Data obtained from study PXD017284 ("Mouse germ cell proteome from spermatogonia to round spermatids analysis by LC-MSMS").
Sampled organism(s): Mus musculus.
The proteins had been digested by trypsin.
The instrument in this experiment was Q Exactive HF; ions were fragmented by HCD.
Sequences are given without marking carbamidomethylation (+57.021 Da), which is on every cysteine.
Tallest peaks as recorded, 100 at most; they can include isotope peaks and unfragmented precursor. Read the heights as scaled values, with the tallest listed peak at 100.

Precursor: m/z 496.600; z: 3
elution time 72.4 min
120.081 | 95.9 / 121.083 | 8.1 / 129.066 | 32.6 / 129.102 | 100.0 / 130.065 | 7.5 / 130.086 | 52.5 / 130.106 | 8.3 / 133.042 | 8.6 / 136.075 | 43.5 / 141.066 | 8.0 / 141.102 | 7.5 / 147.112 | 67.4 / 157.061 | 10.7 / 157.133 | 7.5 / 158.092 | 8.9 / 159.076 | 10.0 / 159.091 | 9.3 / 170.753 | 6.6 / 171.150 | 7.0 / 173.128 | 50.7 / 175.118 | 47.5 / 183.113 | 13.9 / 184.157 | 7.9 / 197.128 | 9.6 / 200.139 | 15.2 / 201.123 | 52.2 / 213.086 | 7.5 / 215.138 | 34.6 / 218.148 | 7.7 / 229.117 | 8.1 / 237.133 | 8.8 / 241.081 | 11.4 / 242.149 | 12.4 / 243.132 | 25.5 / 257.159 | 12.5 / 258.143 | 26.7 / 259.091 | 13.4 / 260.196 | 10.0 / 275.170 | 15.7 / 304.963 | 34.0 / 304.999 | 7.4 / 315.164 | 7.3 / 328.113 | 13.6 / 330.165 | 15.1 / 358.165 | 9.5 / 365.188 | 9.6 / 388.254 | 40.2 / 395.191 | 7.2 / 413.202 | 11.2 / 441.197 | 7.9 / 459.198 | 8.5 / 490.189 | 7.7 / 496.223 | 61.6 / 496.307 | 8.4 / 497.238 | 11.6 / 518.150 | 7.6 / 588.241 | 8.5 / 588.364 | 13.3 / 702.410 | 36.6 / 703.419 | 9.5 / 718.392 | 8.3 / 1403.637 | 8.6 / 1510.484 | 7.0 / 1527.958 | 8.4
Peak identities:
147.112  y1 +K
275.170  y2 +Q
388.254  y3 +L
588.364  y5 +SI
702.410  y6 +N
259.091  b2 +EE
588.241  b5 +SLE
129.102  y1-18
130.086  y1-17
257.159  y2-18
258.143  y2-17
241.081  b2-18
328.113  b3-18
441.197  b4-18
315.164  internal NSI
330.165  internal ESL
130.106  y1-18+i
703.419  y6+i
Best candidate: EESLEVVNSILQK - 0.99
Formula: C64H110N16O24
Monoisotopic mass: 1486.7879 Da
Intensity explained: 37%
Bond coverage: 7 of 12
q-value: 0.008
Source protein: Cytosolic 5'-nucleotidase 3A (Nt5c3a, Q9D020)
Position in protein: 317-329
Organism: Mus musculus
Measured neutral mass: 1486.778 Da